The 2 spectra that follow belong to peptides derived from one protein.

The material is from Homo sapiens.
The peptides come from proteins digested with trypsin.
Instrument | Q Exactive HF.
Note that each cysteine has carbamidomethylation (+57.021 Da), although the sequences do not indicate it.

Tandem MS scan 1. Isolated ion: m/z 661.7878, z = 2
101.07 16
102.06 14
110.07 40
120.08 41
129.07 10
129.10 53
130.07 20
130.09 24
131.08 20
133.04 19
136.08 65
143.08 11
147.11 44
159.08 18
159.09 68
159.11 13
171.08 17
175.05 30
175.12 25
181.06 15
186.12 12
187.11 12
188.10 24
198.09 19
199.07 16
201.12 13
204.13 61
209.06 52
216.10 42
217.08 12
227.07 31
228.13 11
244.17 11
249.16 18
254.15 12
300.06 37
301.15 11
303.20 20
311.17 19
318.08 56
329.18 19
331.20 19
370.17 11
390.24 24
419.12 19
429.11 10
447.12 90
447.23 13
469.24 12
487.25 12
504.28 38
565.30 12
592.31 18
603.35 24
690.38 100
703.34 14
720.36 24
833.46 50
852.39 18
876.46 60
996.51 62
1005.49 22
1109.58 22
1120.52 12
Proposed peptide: (+42.01)-CDEWSVNSVGK
Certainty: 0.90
Interpreted peaks: y(7) at 690.38, b(3) at 447.12, Imm-W at 159.09, y(2) at 204.13, y(8) at 876.46, b(2) at 318.08, y(1)-H2O at 129.10, y(1) at 147.11, y(5) at 504.28, b(2)-H2O at 300.06, a(1) at 175.05, y(1)-NH3 at 130.09, y(6) at 603.35, y(4) at 390.24, y(9) at 1005.49, y(3) at 303.20, Imm-C(cam) at 133.04, a(3) at 419.12, Imm-E at 102.06, y(5)-NH3 at 487.25, y(2)-H2O at 186.12, y(10) at 1120.52, y(2)-NH3 at 187.11, internal SVN at 301.15, b(3)-H2O at 429.11

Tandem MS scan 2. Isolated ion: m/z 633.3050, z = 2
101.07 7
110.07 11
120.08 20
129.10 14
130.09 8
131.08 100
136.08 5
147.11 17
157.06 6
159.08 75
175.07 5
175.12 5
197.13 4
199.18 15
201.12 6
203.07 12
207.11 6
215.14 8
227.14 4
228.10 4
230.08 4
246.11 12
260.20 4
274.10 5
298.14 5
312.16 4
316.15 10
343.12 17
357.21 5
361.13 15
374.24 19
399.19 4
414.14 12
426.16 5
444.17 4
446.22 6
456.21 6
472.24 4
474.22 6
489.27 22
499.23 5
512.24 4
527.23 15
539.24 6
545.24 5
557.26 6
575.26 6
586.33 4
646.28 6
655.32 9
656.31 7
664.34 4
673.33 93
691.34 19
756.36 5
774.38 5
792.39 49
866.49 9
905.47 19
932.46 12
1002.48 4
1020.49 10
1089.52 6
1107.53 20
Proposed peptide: SASDLTW(+15.99)DNLK
Certainty: 0.90
Interpreted peaks: a(2) at 131.08, y(5)-H2O at 673.33, b(2) at 159.08, y(6) at 792.39, y(4) at 489.27, y(9) at 1107.53, y(7) at 905.47, y(3) at 374.24, y(5) at 691.34, y(1) at 147.11, b(4)-H2O at 343.12, b(4) at 361.13, y(1)-H2O at 129.10, b(3) at 246.11, internal SD at 203.07, y(8) at 1020.49, internal SDL at 316.15, y(1)-NH3 at 130.09, internal LT at 215.14, a(5) at 446.22, b(5)-H2O at 456.21, b(6) at 575.26, b(5) at 474.22, y(9)-H2O at 1089.52, b(6)-H2O at 557.26, internal ASD at 274.10, internal W(+15.99)DNL at 545.24, internal SDL-H2O at 298.14, y(6)-H2O at 774.38, y(3)-NH3 at 357.21, internal SD-CO at 175.07, y(2) at 260.20, b(3)-H2O at 228.10, y(4)-NH3 at 472.24, y(8)-H2O at 1002.48, internal LT-H2O at 197.13, internal DN at 230.08

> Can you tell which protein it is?
Serotransferrin (TF, P02787).

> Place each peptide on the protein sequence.
CDEWSVNSVGK (374-384), SASDLTWDNLK (454-464).

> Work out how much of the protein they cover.
Coverage by residue: 22 of 698 (3%).